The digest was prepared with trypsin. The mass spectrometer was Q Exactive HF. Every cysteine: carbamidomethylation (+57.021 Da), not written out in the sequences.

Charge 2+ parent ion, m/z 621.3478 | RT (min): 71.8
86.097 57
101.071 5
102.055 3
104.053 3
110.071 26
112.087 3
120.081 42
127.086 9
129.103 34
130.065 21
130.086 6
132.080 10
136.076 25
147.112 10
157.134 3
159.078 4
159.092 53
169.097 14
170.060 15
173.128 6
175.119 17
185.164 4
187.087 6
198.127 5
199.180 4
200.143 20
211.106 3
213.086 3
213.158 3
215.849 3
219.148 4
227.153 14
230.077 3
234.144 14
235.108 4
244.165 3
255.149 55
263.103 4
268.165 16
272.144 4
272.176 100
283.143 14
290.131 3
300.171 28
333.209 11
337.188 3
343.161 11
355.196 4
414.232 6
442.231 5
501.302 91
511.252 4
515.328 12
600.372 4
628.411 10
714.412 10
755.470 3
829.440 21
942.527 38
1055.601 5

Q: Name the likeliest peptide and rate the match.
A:
#1 WLLDNVPAVSK (almost certain)

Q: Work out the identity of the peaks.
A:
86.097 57 imm. L/I
101.071 5 unknown
102.055 3 unknown
104.053 3 unknown
110.071 26 unknown
112.087 3 unknown
120.081 42 unknown
127.086 9 unknown
129.103 34 y1-H2O
130.065 21 unknown
130.086 6 y1-NH3
132.080 10 unknown
136.076 25 unknown
147.112 10 y1
157.134 3 unknown
159.078 4 unknown
159.092 53 imm. W
169.097 14 internal-PA
170.060 15 unknown
173.128 6 unknown
175.119 17 unknown
185.164 4 unknown
187.087 6 unknown
198.127 5 unknown
199.180 4 unknown
200.143 20 unknown
211.106 3 unknown
213.086 3 unknown
213.158 3 unknown
215.849 3 unknown
219.148 4 unknown
227.153 14 unknown
230.077 3 internal-DN
234.144 14 y2
235.108 4 unknown
244.165 3 unknown
255.149 55 unknown
263.103 4 unknown
268.165 16 internal-VPA
272.144 4 unknown
272.176 100 a2
283.143 14 unknown
290.131 3 unknown
300.171 28 b2
333.209 11 y3
337.188 3 unknown
343.161 11 internal-LDN
355.196 4 internal-PAVS
414.232 6 unknown
442.231 5 internal-LDNV
501.302 91 y5
511.252 4 unknown
515.328 12 unknown
600.372 4 y6
628.411 10 unknown
714.412 10 y7
755.470 3 unknown
829.440 21 y8
942.527 38 y9
1055.601 5 y10

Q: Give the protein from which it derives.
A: Probable glycerol kinase (DPMN_031723, A0A9D4RIA3), residues 152 to 162.

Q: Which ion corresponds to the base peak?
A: The ion at m/z 272.176 is a2, corresponding to the first 2 residues (WL), charge 1+, minus CO.

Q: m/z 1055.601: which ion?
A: The peak at m/z 1055.601 comes from y10, that is, the last 10 residues (LLDNVPAVSK), charge 1+.

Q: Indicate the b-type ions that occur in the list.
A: b2.